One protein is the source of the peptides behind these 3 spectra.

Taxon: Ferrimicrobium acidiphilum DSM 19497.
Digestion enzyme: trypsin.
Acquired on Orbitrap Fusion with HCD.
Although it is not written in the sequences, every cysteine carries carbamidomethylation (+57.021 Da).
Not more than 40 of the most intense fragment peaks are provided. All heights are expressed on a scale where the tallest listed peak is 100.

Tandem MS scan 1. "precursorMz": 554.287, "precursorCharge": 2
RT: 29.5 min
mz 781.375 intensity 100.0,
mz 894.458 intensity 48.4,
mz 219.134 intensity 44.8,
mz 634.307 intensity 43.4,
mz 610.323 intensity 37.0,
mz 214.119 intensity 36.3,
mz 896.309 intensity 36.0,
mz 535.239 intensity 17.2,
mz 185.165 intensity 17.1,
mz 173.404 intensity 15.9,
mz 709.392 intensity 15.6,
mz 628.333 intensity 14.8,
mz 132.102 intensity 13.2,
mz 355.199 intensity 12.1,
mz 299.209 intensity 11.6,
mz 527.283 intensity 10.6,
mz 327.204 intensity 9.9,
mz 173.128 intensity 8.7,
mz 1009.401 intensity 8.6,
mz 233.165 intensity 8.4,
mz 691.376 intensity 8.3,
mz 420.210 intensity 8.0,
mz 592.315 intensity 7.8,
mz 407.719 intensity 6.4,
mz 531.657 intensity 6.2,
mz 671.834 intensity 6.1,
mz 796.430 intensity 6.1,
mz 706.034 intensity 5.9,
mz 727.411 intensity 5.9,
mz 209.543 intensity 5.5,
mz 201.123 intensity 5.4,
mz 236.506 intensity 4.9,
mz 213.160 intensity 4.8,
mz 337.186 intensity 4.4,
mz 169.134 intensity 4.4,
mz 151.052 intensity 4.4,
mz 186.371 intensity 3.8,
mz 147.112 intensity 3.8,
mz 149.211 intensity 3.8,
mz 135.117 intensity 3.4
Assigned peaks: y1 +K = 147.11, y4 +SAD = 420.21, y5 +D = 535.24, y6 +V = 634.31, y7 +F = 781.38, y8 +L = 894.46, b3 +GGV = 214.12, b4 +L = 327.20, a4 = 299.21, int(VL-CO) = 185.17, int(VL) = 213.16
Rank 1: GGVLFVDSADK
Est. probability: 0.99

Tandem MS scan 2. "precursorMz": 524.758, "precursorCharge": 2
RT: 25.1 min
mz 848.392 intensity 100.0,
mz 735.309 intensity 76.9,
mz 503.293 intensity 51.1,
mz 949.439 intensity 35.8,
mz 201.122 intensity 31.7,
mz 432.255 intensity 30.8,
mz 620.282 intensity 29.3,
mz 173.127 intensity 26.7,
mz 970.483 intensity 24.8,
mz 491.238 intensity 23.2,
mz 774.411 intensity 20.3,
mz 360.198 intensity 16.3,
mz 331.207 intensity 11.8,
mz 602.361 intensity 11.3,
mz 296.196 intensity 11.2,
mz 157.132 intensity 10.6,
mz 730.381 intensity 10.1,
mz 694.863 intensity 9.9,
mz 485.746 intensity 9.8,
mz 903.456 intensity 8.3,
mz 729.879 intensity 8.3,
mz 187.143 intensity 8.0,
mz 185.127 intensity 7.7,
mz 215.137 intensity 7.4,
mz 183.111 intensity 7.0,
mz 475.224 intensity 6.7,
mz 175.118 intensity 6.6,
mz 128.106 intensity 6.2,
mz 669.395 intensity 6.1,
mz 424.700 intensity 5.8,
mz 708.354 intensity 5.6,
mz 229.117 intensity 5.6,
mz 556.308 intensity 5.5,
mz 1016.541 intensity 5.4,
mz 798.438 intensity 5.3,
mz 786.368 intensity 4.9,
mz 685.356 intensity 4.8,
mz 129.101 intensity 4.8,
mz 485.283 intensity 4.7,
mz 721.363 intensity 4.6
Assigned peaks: y1 +R = 175.12, y4 +GGA = 360.20, y5 +M = 491.24, y6 +E = 620.28, y7 +D = 735.31, y8 +L = 848.39, y8^2 = 424.70, y9 +T = 949.44, y9^2 = 475.22, b2 +VT = 201.12, b2-H2O = 183.11, b3-H2O = 296.20, a2 = 173.13, int(TL-CO) = 187.14, int(TL) = 215.14, int(LD) = 229.12
Rank 1: VTLDEMGGAR
Est. probability: 0.99

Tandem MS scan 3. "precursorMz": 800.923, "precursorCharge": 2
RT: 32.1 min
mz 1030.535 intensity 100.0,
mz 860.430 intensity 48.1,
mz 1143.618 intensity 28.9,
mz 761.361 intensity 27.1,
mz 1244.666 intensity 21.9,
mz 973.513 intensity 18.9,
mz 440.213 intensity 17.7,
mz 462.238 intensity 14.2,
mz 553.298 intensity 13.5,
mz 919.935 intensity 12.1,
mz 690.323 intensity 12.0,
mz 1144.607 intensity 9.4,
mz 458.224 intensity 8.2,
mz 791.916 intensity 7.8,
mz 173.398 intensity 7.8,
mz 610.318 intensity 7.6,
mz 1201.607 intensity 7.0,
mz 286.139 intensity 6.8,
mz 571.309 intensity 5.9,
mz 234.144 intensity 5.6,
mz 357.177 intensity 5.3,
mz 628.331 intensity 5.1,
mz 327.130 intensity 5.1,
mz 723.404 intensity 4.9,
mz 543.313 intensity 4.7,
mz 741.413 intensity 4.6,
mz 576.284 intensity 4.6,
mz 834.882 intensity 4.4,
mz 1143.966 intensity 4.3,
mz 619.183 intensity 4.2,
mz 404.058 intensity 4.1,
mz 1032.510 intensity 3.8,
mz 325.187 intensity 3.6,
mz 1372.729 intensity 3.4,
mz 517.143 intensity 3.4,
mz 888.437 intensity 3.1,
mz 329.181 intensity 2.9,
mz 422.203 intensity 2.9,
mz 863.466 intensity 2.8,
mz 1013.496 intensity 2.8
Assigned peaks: y2 +SK = 234.14, y4 +PM = 462.24, y5 +N = 576.28, y6 +N = 690.32, y7 +A = 761.36, y8 +V = 860.43, y9 +I = 973.51, y10 +G = 1030.54, y11 +I = 1143.62, y12 +T = 1244.67, y14 +GA = 1372.73, b3 +LDG = 286.14, b4 +A = 357.18, b5 +T = 458.22, b6 +I = 571.31, b7 +G = 628.33, b8 +I = 741.41, y8-NH3^2 = 422.20, b5-H2O = 440.21, b6-H2O = 553.30, b7-H2O = 610.32, b8-H2O = 723.40, a4 = 329.18, a6 = 543.31, precursor-H2O^2 = 791.92
Rank 1: LDGATIGIVANNPMSK
Est. probability: 0.99

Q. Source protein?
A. Methylmalonyl-CoA carboxyltransferase 12S subunit (FEAC_22110, A0A0D8FUT2).

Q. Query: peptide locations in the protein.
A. VTLDEMGGAR (199-208), LDGATIGIVANNPMSK (304-319), GGVLFVDSADK (320-330).

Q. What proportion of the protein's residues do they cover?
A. Of 506 residues, they cover 37 (7%).